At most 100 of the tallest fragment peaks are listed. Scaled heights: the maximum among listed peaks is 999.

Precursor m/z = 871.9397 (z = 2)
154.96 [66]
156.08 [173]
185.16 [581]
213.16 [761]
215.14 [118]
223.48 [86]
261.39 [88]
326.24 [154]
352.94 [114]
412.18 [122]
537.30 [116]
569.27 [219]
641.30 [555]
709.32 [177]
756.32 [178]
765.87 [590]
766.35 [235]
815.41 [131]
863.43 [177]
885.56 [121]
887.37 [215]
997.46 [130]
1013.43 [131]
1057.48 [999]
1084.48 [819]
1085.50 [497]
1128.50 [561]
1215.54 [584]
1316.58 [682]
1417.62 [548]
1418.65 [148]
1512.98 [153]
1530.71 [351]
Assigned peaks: 213.16 -> b2, 765.87 -> y13^2+, 185.16 -> a2, 641.30 -> b11^2+, 1417.62 -> y12, 1530.71 -> y13, 863.43 -> p-17^2+, 709.32 -> y12^2+, 326.24 -> b3, 815.41 -> y14^2+
Ranked matches: {"LVLRCETSSEYSSLR": 0.60}

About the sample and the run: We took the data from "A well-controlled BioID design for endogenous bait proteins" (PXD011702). The sample was sourced from Homo sapiens. The sample: strain: HCT116; material: cells; treatment: doxorubicin and biotin; dose: doxorubicin 1 µM; biotin 50 µM; time: 24 h; medium: McCoy's 5A with dialyzed FBS; extract: streptavidin enrichment of biotinylated proteins. Protease for the digest: trypsin. Spectrometer: Q Exactive. Fragment m/z values are singly charged equivalents where a charge could be assigned, and as recorded otherwise.